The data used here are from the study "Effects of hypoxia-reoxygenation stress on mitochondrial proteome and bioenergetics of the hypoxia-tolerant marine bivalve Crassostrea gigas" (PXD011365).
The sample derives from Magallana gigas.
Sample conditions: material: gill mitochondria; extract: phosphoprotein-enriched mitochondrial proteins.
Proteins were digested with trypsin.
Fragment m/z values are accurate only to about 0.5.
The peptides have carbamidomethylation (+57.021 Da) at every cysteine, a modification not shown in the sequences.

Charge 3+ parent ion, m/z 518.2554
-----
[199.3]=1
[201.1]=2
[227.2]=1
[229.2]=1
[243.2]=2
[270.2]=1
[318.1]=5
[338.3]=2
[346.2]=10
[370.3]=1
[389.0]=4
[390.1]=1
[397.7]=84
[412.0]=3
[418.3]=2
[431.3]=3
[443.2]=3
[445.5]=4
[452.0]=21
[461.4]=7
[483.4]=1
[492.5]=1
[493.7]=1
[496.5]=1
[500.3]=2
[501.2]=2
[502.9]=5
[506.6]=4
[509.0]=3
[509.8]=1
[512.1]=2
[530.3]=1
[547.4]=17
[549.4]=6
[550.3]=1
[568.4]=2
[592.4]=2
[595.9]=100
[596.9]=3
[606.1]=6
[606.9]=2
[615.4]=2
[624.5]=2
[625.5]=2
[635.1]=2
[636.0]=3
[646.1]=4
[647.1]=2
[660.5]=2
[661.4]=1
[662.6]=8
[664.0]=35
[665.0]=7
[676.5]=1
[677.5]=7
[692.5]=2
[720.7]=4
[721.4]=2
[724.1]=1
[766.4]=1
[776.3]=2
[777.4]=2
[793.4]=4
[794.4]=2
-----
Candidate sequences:
1. KQICMDLDMLASK, 99%
Mods: only the fixed ones; Explained intensity: 14%; Bonds covered: 3 of 12; Observed mass: 1551.744 Da; Order not fixed by the main ion series: K1-D6, M9-K13
Identified fragments: 445.5 is b7²⁺; 502.9 is b8²⁺; 549.4 is y5; 550.3 is y5+i; 664.0 is y6; 665.0 is y6+i; 776.3 is b6